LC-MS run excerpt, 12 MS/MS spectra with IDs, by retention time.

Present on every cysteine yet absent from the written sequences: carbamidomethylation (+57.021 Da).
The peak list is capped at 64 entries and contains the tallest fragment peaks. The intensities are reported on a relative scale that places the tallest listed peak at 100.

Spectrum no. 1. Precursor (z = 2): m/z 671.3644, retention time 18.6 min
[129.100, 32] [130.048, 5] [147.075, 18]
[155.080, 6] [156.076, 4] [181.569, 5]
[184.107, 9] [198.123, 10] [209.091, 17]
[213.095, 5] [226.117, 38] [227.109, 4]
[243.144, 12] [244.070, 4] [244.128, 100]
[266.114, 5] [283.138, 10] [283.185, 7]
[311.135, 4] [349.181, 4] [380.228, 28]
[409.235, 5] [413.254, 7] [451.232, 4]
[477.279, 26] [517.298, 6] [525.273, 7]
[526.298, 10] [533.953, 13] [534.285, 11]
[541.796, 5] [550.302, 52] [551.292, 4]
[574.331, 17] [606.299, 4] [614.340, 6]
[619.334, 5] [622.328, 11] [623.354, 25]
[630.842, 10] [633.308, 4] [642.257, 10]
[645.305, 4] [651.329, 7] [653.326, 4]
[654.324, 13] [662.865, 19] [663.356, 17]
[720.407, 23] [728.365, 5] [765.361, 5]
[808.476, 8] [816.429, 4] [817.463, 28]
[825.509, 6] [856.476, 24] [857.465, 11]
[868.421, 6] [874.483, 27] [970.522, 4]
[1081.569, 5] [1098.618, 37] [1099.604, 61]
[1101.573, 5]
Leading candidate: NKPQGPPPPGKPQ
How sure: very strong
Could also be: n/a
PTMs: none
Formula: C60H96N18O17
Annotation: y1 at 147.075, y2 at 244.128, y5 at 526.298, y6 at 623.354, y7 at 720.407, y8 at 817.463, y8^2 at 409.235, y9 at 874.483, y11 at 1099.604, y11^2 at 550.302, y12^2 at 614.340, b2 at 243.144, b5 at 525.273, b6 at 622.328, b8 at 816.429, b10 at 970.522, b11 at 1098.618, y1-NH3 at 130.048, y9-NH3 at 857.465, y11-NH3^2 at 541.796, b2-NH3 at 226.117, b4-NH3 at 451.232, b11-NH3 at 1081.569, precursor-NH3^2 at 662.865, int. GP at 155.080, int. PPGK at 380.228

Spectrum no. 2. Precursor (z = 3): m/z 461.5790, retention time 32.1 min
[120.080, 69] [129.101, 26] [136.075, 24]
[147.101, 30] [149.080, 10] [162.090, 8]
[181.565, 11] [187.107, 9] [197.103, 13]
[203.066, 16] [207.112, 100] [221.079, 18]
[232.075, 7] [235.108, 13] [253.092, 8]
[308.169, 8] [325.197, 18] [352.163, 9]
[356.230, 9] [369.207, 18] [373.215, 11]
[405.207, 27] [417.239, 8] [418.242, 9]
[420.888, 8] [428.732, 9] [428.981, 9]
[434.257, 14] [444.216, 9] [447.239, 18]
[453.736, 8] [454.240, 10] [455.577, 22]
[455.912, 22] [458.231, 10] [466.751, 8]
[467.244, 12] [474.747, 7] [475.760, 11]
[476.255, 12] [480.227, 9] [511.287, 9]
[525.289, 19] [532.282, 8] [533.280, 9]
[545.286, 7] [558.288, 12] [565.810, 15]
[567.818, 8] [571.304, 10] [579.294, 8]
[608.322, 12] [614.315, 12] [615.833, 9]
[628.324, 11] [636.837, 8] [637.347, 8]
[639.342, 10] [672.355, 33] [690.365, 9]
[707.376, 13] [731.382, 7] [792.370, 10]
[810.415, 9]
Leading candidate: KGAVHDVKDVLDS
How sure: very strong
Could also be: n/a
PTMs: none
Formula: C59H99N17O21
Annotation: y2 at 221.079, b4 at 356.230, b6 at 608.322, b7 at 707.376, b8^2 at 418.242, b9^2 at 475.760, b10^2 at 525.289, b12^2 at 639.342, y2-H2O at 203.066, b3-H2O^2 at 120.080, b5-NH3 at 476.255, b7-NH3 at 690.365, b9-H2O^2 at 466.751, b9-NH3^2 at 467.244, precursor-H2O^3 at 455.577, precursor-NH3^3 at 455.912, int. AVH at 308.169, int. VHD at 352.163

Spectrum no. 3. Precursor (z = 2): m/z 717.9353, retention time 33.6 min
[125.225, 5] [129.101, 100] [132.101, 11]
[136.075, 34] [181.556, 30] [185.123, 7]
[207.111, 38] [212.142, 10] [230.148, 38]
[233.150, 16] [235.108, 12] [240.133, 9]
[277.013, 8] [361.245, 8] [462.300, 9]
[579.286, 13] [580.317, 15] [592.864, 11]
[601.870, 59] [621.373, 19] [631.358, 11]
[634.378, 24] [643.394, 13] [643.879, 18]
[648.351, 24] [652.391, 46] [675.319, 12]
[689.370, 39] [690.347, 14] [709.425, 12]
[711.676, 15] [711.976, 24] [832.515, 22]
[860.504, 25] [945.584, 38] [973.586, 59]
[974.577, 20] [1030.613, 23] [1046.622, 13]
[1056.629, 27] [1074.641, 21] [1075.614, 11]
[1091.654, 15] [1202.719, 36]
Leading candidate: AYEKRVLITKTL
How sure: very strong
Could also be: n/a
PTMs: none
Formula: C66H115N17O18
Annotation: y1 at 132.101, y2 at 233.150, y3 at 361.245, y4 at 462.300, b2 at 235.108, b5 at 648.351, b7 at 860.504, b8 at 973.586, b9 at 1074.641, b10 at 1202.719, b10^2 at 601.870, b11^2 at 652.391, b9-H2O at 1056.629, b10-H2O^2 at 592.864, b11-H2O^2 at 643.394, b11-NH3^2 at 643.879, a2 at 207.111, a8 at 945.584, precursor-NH3^2 at 709.425, Y immonium at 136.075

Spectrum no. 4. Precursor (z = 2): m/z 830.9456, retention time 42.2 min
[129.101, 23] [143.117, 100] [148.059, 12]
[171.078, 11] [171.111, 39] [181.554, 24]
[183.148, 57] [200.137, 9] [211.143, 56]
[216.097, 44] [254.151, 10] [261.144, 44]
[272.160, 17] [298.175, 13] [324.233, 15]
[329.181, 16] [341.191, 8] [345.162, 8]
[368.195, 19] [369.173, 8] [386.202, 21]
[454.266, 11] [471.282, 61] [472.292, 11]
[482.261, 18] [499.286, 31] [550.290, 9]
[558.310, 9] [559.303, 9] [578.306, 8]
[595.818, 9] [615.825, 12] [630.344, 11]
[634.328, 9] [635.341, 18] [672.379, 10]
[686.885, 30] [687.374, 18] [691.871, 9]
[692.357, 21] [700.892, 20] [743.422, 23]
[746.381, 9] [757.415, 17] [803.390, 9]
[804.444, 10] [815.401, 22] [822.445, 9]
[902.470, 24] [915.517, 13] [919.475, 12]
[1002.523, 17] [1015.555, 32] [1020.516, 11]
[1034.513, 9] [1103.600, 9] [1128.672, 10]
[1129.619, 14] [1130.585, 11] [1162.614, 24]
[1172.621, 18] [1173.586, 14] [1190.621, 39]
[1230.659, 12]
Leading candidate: GITNLKKCSTSPLLE
How sure: very strong
Could also be: n/a
PTMs: only the fixed ones
Formula: C71H125N19O24S
Annotation: y1 at 148.059, y2 at 261.144, y4 at 471.282, y5 at 558.310, y7 at 746.381, y9 at 1034.513, y10 at 1162.614, b2 at 171.111, b3 at 272.160, b4 at 386.202, b5 at 499.286, b8 at 915.517, b9 at 1002.523, b10 at 1103.600, b11 at 1190.621, b11^2 at 595.818, b13^2 at 700.892, b14^2 at 757.415, b3-H2O at 254.151, b4-H2O at 368.195, b4-NH3 at 369.173, b5-NH3 at 482.261, b11-H2O at 1172.621, b11-NH3 at 1173.586, b12-H2O^2 at 635.341, b13-H2O^2 at 691.871, b13-NH3^2 at 692.357, a2 at 143.117, precursor-NH3^2 at 822.445, int. PL-CO at 183.148, int. PL at 211.143, int. TN at 216.097, int. SPL at 298.175, int. ITN at 329.181

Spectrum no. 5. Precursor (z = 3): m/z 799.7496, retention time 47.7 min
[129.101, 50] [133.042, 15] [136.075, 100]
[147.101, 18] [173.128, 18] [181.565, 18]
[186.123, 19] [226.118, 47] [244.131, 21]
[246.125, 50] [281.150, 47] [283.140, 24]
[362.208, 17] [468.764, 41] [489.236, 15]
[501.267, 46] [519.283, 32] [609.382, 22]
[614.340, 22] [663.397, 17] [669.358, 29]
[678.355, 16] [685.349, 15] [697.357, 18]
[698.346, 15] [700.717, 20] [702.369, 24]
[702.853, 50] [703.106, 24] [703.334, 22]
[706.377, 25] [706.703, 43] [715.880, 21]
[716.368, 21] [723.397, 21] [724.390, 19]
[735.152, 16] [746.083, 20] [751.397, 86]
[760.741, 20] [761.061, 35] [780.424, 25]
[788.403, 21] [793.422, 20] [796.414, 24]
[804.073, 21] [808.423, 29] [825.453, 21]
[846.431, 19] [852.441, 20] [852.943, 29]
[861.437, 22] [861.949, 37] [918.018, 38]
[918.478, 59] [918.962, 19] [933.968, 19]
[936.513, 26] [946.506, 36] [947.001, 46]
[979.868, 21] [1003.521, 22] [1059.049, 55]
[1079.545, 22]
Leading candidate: CLARLHGKTTYEKYLGPQYV
How sure: strong
Could also be: n/a
PTMs: only the fixed ones
Formula: C109H169N29O30S
Annotation: y2 at 281.150, b4 at 501.267, b5 at 614.340, b6 at 751.397, b7 at 808.423, b8 at 936.513, b8^2 at 468.764, b9^2 at 519.283, b14^2 at 861.437, b16^2 at 946.506, b18^2 at 1059.049, y4-NH3 at 489.236, y9-NH3 at 1079.545, b14-H2O^2 at 852.441, b14-NH3^2 at 852.943, a1 at 133.042, a2 at 246.125, a7 at 780.424, int. GPQ at 283.140, Y immonium at 136.075, b16^2 isotope at 947.001

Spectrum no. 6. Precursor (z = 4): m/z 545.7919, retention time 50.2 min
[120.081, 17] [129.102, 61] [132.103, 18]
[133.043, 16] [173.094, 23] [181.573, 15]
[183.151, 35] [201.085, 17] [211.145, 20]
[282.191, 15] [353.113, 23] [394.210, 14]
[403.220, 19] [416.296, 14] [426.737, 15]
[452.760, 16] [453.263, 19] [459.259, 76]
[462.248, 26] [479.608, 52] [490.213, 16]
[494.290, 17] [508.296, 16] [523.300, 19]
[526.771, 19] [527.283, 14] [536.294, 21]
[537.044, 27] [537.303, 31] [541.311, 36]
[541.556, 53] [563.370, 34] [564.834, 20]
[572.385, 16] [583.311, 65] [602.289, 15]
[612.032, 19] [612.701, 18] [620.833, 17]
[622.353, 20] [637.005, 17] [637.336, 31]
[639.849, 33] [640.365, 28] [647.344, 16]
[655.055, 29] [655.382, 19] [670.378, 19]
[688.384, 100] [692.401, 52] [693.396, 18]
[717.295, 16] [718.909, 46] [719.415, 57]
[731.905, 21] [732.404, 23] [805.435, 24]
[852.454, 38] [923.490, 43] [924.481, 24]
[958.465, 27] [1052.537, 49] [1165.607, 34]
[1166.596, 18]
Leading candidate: LKKCSTSPLLEACEFLRK
How sure: very strong
Could also be: n/a
PTMs: only the fixed ones
Formula: C95H162N26O28S2
Annotation: y3 at 416.296, y4 at 563.370, y4^2 at 282.191, y6 at 852.454, y6^2 at 426.737, y7 at 923.490, y7^2 at 462.248, y8 at 1052.537, y8^2 at 526.771, y9 at 1165.607, y9^2 at 583.311, y10^2 at 639.849, y11^2 at 688.384, y11^3 at 459.259, y12^2 at 731.905, b7 at 805.435, b7^2 at 403.220, b9^2 at 508.296, b10^2 at 564.834, y1-H2O at 129.102, b7-H2O^2 at 394.210, b11-NH3^2 at 620.833, precursor-NH3^4 at 541.556, F immonium at 120.081, C(cam) immonium at 133.043, y12^2 isotope at 732.404

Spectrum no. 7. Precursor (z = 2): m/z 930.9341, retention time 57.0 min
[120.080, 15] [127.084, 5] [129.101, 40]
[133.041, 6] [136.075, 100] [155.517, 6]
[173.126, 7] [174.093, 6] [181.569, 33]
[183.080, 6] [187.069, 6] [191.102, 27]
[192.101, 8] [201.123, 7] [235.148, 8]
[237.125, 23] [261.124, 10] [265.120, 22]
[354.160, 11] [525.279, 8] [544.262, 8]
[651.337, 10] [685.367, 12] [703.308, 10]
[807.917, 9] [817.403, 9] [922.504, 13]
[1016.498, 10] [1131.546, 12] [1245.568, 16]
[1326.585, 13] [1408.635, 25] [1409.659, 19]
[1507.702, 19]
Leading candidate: LKGEADAMSLDGGYVYTA
How sure: strong
Could also be: n/a
PTMs: none
Formula: C81H125N19O29S
Annotation: y2 at 191.102, y3 at 354.160, b10 at 1016.498, b11 at 1131.546, b13 at 1245.568, b14 at 1408.635, b15 at 1507.702, int. SL-CO at 173.126, int. GE at 187.069, int. SL at 201.123, Y immonium at 136.075

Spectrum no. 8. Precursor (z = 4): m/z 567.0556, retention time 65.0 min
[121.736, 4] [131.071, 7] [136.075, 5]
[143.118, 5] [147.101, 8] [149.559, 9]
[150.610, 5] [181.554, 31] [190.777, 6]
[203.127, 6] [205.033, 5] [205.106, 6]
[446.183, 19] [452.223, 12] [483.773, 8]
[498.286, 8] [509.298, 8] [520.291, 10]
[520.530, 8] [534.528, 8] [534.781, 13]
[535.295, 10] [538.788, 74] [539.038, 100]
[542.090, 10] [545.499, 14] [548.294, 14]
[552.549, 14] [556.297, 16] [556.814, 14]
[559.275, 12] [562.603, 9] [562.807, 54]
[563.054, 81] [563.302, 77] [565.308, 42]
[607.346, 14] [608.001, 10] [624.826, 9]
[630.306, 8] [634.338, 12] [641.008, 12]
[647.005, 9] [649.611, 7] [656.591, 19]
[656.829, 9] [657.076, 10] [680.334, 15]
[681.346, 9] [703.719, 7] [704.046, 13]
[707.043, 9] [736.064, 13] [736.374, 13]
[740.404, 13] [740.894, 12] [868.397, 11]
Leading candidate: RCELARTLKRLGMDGYRGI
How sure: very strong
Could also be: n/a
PTMs: only the fixed ones
Formula: C95H165N33O27S2
Annotation: y5 at 565.308, y6 at 680.334, y8 at 868.397, y13^2 at 740.404, y16^3 at 607.346, y18^3 at 703.719, b3 at 446.183, b4 at 559.275, b5 at 630.306, b16^3 at 641.008, y11-NH3^2 at 624.826, b9-NH3^2 at 556.297, precursor-NH3^4 at 562.807, Y immonium at 136.075, precursor-NH3^4 isotope at 563.054, precursor-NH3^4 2nd isotope at 563.302

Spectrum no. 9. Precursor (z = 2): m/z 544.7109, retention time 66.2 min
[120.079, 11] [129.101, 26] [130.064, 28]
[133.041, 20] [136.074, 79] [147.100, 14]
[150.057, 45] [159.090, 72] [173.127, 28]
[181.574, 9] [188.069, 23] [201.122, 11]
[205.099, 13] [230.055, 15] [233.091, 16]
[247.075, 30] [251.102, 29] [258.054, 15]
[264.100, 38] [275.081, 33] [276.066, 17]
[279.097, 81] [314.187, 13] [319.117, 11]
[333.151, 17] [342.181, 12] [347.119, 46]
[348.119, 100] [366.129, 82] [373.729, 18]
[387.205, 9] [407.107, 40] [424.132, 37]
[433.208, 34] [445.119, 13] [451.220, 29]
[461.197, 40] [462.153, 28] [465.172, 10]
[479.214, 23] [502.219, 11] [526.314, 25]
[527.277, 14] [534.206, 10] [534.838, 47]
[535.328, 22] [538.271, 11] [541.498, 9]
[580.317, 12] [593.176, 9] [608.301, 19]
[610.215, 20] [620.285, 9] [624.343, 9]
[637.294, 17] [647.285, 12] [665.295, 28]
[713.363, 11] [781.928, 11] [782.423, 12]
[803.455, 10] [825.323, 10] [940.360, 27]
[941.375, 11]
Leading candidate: YDSIWCNM
How sure: very strong
Could also be: n/a
PTMs: only the fixed ones
Formula: C47H65N11O15S2
Annotation: y1 at 150.057, y2 at 264.100, y3 at 424.132, y4 at 610.215, b2 at 279.097, b3 at 366.129, b4 at 479.214, b5 at 665.295, b6 at 825.323, y2-NH3 at 247.075, y3-NH3 at 407.107, y4-NH3 at 593.176, b3-H2O at 348.119, b4-H2O at 461.197, b5-H2O at 647.285, a2 at 251.102, a4 at 451.220, a5 at 637.294, int. SI-CO at 173.127, int. SI at 201.122, int. CN at 275.081, int. WC at 347.119, int. SIW at 387.205, C(cam) immonium at 133.041, Y immonium at 136.074, W immonium at 159.090

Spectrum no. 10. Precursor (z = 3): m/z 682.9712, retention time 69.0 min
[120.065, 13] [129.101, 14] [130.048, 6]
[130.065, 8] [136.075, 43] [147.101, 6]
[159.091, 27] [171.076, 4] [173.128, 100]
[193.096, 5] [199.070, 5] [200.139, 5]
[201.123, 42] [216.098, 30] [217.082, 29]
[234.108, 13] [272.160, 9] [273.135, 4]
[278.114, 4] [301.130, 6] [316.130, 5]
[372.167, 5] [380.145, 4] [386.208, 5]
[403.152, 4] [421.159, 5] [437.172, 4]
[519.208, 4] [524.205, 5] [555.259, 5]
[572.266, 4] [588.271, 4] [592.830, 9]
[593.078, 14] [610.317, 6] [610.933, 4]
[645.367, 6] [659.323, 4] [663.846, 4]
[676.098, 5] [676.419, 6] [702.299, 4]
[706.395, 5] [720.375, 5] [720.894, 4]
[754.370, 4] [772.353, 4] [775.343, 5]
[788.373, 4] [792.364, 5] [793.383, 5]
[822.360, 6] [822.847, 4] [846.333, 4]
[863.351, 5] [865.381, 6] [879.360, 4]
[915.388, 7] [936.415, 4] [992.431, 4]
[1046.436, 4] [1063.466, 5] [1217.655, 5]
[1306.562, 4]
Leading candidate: SLANWM[Oxidation]CLAKWESGYNT
How sure: very strong
Could also be: n/a
PTMs: oxidation on M6
Formula: C90H131N23O28S2
Annotation: y1 at 120.065, y2 at 234.108, b2 at 201.123, b3 at 272.160, b8 at 992.431, b9 at 1063.466, y2-H2O at 216.098, y2-NH3 at 217.082, y3-NH3 at 380.145, y13-NH3^2 at 822.847, y15-NH3^2 at 915.388, b5-NH3 at 555.259, b9-NH3 at 1046.436, a2 at 173.128, int. AK at 200.139, int. NW-CO at 273.135, int. YN at 278.114, int. NW at 301.130, int. WE at 316.130, int. ANW at 372.167, int. M[Oxidation]CL at 421.159, Y immonium at 136.075, W immonium at 159.091

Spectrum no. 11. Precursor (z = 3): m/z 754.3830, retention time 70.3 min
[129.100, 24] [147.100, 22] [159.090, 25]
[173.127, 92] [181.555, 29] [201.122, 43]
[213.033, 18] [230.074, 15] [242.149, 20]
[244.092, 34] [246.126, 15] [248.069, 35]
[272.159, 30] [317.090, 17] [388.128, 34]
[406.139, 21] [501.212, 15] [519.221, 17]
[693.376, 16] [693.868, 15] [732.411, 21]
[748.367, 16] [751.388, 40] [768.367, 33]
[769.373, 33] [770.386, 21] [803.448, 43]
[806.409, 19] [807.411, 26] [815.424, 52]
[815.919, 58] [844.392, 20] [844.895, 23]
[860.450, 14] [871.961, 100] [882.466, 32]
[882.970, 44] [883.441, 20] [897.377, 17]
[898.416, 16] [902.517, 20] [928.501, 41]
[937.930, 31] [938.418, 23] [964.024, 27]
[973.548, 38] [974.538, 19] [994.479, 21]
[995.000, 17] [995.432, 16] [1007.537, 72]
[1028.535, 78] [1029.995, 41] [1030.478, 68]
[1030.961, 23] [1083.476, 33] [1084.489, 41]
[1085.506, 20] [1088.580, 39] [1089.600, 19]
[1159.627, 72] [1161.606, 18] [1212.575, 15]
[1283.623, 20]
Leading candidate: SCSALLQDNIADAVACAKRVV
How sure: very strong
Could also be: n/a
PTMs: only the fixed ones
Formula: C93H161N29O32S2
Annotation: y6 at 732.411, y7 at 803.448, y8 at 902.517, y9 at 973.548, y10 at 1088.580, y11 at 1159.627, y13^2 at 693.868, y14^2 at 751.388, y15^2 at 815.424, y16^2 at 871.961, y17^2 at 928.501, y18^2 at 964.024, y19^2 at 1007.537, b2 at 248.069, b4 at 406.139, b5 at 519.221, y15-H2O^2 at 806.409, b3-H2O at 317.090, b4-H2O at 388.128, b5-H2O at 501.212, b10-H2O at 1084.489, b10-NH3 at 1085.506, precursor-H2O^3 at 748.367, int. DN at 230.074, int. LQ at 242.149, int. QD at 244.092, int. SAL at 272.159, y15^2 isotope at 815.919

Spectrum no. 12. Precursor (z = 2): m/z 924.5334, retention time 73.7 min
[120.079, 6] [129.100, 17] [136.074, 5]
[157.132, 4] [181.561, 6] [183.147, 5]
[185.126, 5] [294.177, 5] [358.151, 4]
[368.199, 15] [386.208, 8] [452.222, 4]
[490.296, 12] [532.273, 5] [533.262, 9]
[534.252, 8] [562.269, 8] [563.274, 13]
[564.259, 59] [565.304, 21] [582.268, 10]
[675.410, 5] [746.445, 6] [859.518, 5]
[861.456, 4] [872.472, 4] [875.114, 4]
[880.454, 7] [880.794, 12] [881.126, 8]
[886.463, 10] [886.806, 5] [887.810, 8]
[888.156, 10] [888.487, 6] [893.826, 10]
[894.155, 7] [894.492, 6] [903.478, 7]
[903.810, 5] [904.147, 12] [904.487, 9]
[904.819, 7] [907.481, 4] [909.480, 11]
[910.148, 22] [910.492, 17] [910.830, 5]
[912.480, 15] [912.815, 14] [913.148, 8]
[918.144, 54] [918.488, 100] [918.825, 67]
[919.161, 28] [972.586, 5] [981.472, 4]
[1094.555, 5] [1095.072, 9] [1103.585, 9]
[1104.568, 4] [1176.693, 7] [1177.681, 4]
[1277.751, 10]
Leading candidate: ALGSEITGFLLAGKPVFK
How sure: strong
Could also be: n/a
PTMs: none
Formula: C88H142N20O23
Annotation: y2 at 294.177, y4 at 490.296, y6 at 675.410, y7 at 746.445, y11 at 1176.693, y12 at 1277.751, b2 at 185.126, y1-H2O at 129.100, a2 at 157.132, F immonium at 120.079

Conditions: Origin (species): Homo sapiens. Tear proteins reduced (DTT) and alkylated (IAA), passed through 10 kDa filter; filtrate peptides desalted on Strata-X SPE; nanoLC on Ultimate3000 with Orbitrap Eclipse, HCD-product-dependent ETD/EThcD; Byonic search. Recorded for this sample: material: tear fluid; extract: endogenous peptides (10 kDa filtrate). Protease treatment was omitted before the peptides were measured. Instrument: Orbitrap Eclipse; fragmentation: HCD.